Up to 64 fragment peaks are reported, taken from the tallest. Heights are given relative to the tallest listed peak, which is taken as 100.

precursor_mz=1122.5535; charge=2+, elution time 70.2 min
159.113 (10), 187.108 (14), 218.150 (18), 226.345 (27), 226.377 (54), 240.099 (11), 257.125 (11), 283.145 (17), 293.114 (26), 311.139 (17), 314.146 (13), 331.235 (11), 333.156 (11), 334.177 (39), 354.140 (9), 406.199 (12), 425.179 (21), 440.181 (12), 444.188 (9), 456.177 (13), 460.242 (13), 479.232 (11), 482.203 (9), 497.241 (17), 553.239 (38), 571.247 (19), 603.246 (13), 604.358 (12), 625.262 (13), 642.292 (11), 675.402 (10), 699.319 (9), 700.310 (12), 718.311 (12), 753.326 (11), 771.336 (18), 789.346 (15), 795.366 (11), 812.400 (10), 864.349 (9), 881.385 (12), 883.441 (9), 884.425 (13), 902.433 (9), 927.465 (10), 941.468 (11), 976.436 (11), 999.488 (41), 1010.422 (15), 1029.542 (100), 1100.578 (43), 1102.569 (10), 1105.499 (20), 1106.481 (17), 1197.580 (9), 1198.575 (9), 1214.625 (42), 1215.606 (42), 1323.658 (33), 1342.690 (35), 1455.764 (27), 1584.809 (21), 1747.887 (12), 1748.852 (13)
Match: SVFYYEIQNAPEQAC[+57.0215]LLAK
How sure: firm
PTMs: carbamidomethylation on C15
Chemical formula: C102H154N24O31S
Precursor mass error: -0.4 ppm
Explained intensity: 49%
Bonds covered: 11 of 18
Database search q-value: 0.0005
From protein: 14-3-3 protein eta (YWHAH, Q04917)
Residues: 180-198
Measured neutral mass: 2243.092 Da
Annotation:
159.113 → a_2
187.108 → b_2
218.150 → y_2
283.145 → internal FY-CO
293.114 → internal YE
311.139 → internal FY
314.146 → internal QNA
331.235 → y_3
334.177 → b_3
406.199 → internal YEI
456.177 → internal YYE
479.232 → b_4-H2O
497.241 → b_4
603.246 → internal FYYE
642.292 → b_5-H2O
699.319 → internal PEQAC[+57.0215]L
771.336 → b_6-H2O
789.346 → b_6
884.425 → b_7-H2O
902.433 → b_7
1029.542 → y_9
1100.578 → y_10
1214.625 → y_11
1342.690 → y_12
1455.764 → y_13
1584.809 → y_14
1747.887 → y_15

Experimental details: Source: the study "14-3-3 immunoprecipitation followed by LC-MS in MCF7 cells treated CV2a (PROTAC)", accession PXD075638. The analysed material came from Homo sapiens. Sample details: strain: MCF7; material: cells; extract: pan-14-3-3 immunoprecipitation. Digestion enzyme: trypsin. How were the spectra acquired? On Orbitrap Exploris 480, using HCD.